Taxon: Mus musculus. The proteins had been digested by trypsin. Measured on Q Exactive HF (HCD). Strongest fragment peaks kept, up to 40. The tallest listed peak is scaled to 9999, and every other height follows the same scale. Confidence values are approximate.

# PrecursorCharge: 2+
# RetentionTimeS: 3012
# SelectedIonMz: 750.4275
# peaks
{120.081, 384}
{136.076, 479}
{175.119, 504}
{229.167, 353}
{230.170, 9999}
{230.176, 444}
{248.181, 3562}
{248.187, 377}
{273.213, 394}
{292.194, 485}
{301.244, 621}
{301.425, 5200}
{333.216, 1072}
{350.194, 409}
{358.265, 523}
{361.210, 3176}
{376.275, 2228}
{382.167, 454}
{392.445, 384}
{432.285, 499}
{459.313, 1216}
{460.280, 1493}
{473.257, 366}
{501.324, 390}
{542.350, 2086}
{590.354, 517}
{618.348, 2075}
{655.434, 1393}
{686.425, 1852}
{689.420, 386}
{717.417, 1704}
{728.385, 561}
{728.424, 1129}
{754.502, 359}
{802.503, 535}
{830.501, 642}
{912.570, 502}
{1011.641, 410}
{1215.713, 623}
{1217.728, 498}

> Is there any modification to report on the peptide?
Yes; a TMT 6/10/11-plex tag on the N-terminus, oxidation on M7, oxidation on M8 and a TMT 6/10/11-plex tag on K9.

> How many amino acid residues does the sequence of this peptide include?
Residue count: 9.

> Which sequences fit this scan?
(+229.16)-MVGTVIM(+15.99)M(+15.99)K(+229.16)
Est. probability: 99%

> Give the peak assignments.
{"230.170": "whole tag", "333.216": "a1", "358.265": "y1-18", "361.210": "b1", "376.275": "y1", "432.285": "a2", "459.313": "y2-64", "460.280": "b2", "590.354": "a4", "618.348": "b4", "689.420": "a5", "717.417": "b5", "802.503": "a6", "830.501": "b6"}

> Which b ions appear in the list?
b1, b2, b4, b5 and b6.

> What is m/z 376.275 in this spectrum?
At m/z 376.275 the ion is y1, which denotes the last residue (K), charge 1+.